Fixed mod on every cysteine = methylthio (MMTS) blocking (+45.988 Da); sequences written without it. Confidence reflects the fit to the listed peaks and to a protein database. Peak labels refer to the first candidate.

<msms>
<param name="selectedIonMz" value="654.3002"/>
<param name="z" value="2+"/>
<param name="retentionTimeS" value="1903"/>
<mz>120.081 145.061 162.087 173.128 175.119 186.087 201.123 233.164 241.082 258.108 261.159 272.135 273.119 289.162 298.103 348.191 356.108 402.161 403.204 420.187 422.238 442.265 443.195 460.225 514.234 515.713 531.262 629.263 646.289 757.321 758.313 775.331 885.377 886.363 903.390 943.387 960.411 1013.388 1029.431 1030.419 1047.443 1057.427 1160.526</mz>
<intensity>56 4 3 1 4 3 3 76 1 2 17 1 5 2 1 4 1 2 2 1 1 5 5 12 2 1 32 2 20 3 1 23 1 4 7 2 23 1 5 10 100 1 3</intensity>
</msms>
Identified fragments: 120.081 = imm(F) | 145.061 = int. SG | 173.128 = int. IS-28 | 175.119 = y1 | 186.087 = int. GQ | 201.123 = int. IS | 233.164 = a2 | 258.108 = int. QE | 261.159 = b2 | 272.135 = y2-17 | 273.119 = int. SGQ | 289.162 = y2 | 348.191 = b3 | 402.161 = int. SGQE | 403.204 = y3 | 443.195 = y4-17 | 460.225 = y4 | 514.234 = y5-17 | 515.713 = y10-17^2 | 531.262 = y5 | 629.263 = y6-17 | 646.289 = y6 | 757.321 = y7-18 | 775.331 = y7 | 885.377 = y8-18 | 886.363 = y8-17 | 903.390 = y8 | 943.387 = y9-17 | 960.411 = y9 | 1029.431 = y10-18 | 1030.419 = y10-17 | 1047.443 = y10 | 1160.526 = y11
Ranking:
1. FISGQEDAGNNR | 0.99
Modified residues: none; Mass error: -3.3 ppm; Intensity explained: 96%; Protein match: Remorin C-terminal domain-containing protein (AXG93_4332s1040, A0A176W2E2); Residues: 536-547; Precursor neutral mass: 1306.586 Da; Stretches of unproven order: none

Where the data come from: Derived from Marchantia polymorpha. Cleaved with trypsin. Fragmentation: HCD; instrument: Orbitrap Exploris 480.